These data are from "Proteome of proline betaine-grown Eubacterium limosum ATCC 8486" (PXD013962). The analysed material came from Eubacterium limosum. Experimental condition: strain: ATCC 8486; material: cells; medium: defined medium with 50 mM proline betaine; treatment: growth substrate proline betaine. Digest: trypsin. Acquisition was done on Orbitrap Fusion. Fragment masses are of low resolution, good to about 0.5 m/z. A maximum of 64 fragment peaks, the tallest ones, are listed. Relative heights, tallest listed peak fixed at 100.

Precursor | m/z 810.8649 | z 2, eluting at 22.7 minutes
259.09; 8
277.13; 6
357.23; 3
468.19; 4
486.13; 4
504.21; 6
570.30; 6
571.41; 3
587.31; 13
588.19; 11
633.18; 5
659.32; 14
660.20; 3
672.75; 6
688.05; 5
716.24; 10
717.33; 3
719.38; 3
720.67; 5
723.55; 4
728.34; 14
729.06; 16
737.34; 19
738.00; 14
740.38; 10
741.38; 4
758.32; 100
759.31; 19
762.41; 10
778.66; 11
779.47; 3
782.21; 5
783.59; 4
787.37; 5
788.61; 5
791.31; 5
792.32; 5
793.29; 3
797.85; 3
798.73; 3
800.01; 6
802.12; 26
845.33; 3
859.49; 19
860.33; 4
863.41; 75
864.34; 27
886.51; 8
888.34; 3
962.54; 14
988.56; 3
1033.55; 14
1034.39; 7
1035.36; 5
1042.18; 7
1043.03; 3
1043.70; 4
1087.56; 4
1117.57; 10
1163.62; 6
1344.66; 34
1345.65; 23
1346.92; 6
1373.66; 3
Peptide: DKNTEAVTEENIEE, 99%
Modified residues: none
Formula: C65H105N17O31
Theoretical neutral mass: 1619.7162 Da
Precursor error: -0.6 ppm
Backbone bonds with an ion: 8 of 13
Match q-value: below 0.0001
Identified fragments: y2 (277.13), y4 (504.21), y5 (633.18), y6 (762.41), y7 (863.41), y8 (962.54), y9 (1033.55), b6 (659.32), b7 (758.32), b8 (859.49), b9 (988.56), b10 (1117.57), b12 (1344.66), b13++ (737.34), y2-H2O (259.09), y7-H2O (845.33), b5-H2O (570.30), b7-H2O (740.38), precursor-H2O++ (802.12), b6 M+1 (660.20), b7 M+1 (759.31), b8 M+1 (860.33), y7 M+1 (864.34), y9 M+1 (1034.39), b12 M+1 (1345.65)